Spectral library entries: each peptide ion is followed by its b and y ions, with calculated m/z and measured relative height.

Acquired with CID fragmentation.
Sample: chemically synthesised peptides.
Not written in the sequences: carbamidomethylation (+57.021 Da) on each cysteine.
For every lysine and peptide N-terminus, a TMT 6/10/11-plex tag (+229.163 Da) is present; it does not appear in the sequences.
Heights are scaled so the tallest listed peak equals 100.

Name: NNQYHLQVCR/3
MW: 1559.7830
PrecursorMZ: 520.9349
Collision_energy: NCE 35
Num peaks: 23
175.119 9 y1
335.150 10 y2
338.184 5 y5++
344.213 12 b1
406.713 38 y6++
434.218 26 y3
443.722 73 b5++
458.256 15 b2
488.245 36 y7++
500.264 79 b6++
552.274 8 y8++
562.277 77 y4
564.293 43 b7++
586.315 49 b3
609.296 10 y9++
613.828 19 b8++
675.361 100 y5
693.843 12 b9++
749.378 76 b4
812.420 35 y6
886.437 11 b5
975.483 2 y7
999.521 4 b6

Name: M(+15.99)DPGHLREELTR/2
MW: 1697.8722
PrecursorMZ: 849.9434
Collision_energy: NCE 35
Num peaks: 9
389.251 2 y3
492.233 45 b2
518.293 3 y4
604.331 100 y10++
1052.551 3 b7
1053.580 1 y8
1181.594 1 b8
1207.654 78 y10
1310.636 1 b9

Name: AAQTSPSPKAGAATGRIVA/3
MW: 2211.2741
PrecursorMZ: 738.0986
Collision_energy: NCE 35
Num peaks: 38
301.207 10 b1
308.692 1 y6++
344.211 4 y7++
372.244 11 b2
379.730 1 y8++
458.309 3 y4
500.303 16 b3
515.330 5 y5
601.351 22 b4
616.378 11 y6
622.388 12 y11++
663.893 41 b9++
670.914 82 y12++
687.415 30 y7
688.383 74 b5
699.411 100 b10++
714.430 90 y13++
727.922 19 b11++
758.452 7 y8
763.441 75 b12++
785.435 4 b6
798.959 11 b13++
806.473 30 y15++
815.473 25 y9
849.483 15 b14++
856.996 19 y16++
872.468 23 b7
877.994 10 b15++
886.510 29 y10
921.026 37 y17++
956.044 7 b16++
956.544 52 y18++
969.520 5 b8
1243.768 3 y11
1340.821 4 y12
1427.853 3 y13
1524.906 4 y14
1525.874 3 b12